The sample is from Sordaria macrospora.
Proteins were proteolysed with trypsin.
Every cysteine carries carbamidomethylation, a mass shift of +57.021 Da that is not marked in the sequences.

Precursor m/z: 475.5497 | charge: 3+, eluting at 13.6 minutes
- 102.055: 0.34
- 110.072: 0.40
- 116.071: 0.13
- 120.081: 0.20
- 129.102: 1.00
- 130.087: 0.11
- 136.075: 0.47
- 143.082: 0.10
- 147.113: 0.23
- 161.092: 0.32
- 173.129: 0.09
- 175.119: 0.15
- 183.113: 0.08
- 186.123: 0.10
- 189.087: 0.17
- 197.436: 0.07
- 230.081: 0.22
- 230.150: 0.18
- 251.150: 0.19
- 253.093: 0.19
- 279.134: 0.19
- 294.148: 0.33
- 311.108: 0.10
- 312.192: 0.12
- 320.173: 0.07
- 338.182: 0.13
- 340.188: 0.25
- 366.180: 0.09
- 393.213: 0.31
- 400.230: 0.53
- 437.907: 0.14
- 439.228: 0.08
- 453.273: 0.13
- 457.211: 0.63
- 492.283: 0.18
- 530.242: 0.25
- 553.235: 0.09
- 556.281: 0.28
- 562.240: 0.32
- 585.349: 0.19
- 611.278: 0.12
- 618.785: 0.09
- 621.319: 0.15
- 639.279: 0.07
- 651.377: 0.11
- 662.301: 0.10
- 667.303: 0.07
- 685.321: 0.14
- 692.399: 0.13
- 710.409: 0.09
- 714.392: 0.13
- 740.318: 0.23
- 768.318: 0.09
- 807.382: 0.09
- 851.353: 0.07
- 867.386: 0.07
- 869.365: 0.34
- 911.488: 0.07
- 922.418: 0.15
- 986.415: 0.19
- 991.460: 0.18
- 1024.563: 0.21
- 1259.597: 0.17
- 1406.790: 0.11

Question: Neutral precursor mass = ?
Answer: A neutral mass of 1423.627 Da follows from (m/z − 1.00728) × 3.

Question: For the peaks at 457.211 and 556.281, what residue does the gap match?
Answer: Here the gap is 99.070, a match for valine (V) with its residue mass of 99.068.

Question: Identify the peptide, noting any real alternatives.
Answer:
1. TSLHDGEEVYM(+15.99)K | 0.99

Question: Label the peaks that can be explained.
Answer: 147.113 is y1 | 294.148 is y2 | 457.211 is y3 | 556.281 is y4 | 685.321 is y5 | 986.415 is y8 | 562.240 is y9++ | 618.785 is y10++ | 662.301 is y11++ | 189.087 is b2 | 439.228 is b4 | 611.278 is b6 | 740.318 is b7 | 869.365 is b8 | 129.102 is y1-H2O | 130.087 is y1-NH3 | 230.150 is y2-CH4SO | 393.213 is y3-CH4SO | 492.283 is y4-CH4SO | 667.303 is y5-H2O | 807.382 is y7-CH4SO | 922.418 is y8-CH4SO | 530.242 is y9-CH4SO++ | 553.235 is y9-H2O++ | 1259.597 is y11-CH4SO | 851.353 is b8-H2O | 161.092 is a2 | 320.173 is internal-SLH-H2O | 338.182 is internal-SLH | 366.180 is internal-LHD | 102.055 is immonium E | 110.072 is immonium H | 136.075 is immonium Y